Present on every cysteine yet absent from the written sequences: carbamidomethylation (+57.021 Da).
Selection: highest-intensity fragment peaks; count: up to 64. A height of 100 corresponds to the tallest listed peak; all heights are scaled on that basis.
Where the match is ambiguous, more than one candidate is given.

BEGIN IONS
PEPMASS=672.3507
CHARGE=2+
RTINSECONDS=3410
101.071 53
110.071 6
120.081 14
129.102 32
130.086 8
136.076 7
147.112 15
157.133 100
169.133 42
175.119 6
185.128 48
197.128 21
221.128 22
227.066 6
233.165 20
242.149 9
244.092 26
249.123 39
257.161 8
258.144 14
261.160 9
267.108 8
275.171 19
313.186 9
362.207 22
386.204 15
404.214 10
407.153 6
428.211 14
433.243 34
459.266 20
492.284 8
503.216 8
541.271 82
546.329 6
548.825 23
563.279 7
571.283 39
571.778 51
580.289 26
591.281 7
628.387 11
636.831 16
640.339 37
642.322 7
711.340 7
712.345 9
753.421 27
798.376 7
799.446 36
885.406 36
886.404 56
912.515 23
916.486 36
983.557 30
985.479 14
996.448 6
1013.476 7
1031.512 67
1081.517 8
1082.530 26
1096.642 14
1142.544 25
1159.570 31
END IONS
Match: ALQDYLVHEQK
Reliability: 0.99
Mods: none; Elemental formula: C60H94N16O19; Explained intensity: 59%; Bond coverage: 10 of 10
Fragment matches:
- immonium Q, 101.071
- immonium H, 110.071
- y1-H2O, 129.102
- y1-NH3, 130.086
- immonium Y, 136.076
- y1, 147.112
- a2, 157.133
- b2, 185.128
- internal LQ, 242.149
- internal QD, 244.092
- y2-H2O, 257.161
- y2-NH3, 258.144
- internal HE, 267.108
- y2, 275.171
- b3, 313.186
- y3-H2O, 386.204
- y3, 404.214
- internal QDY, 407.153
- b4, 428.211
- y4, 541.271
- a5, 563.279
- y9-H2O++, 571.283
- y9-NH3++, 571.778
- y9++, 580.289
- b5, 591.281
- y10++, 636.831
- y5, 640.339
- y6, 753.421
- y7, 916.486
- y8, 1031.512
- y9-NH3, 1142.544
- y9, 1159.570
Another precursor seems to contribute: IFPVSSGGSTYAR, 2+, precursor 671.34. Ions: y1 175.119, b2 261.160, y7 711.340, y8 798.376, y9 885.406, y11 1081.517

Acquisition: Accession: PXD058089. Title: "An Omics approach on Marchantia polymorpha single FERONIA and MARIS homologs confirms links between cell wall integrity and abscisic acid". The sample originates from Marchantia polymorpha. Experimental condition: run type: fraction series; material: thallus with rhizoids; pooled conditions: Tak-1, Tak-2, Mpfer-1, Mpmri-1; extract: strong cation exchange fractionation; fraction: SCX fraction 8. The proteins were cleaved with trypsin. Peptides were fragmented with HCD and the spectra were recorded on Q Exactive Plus.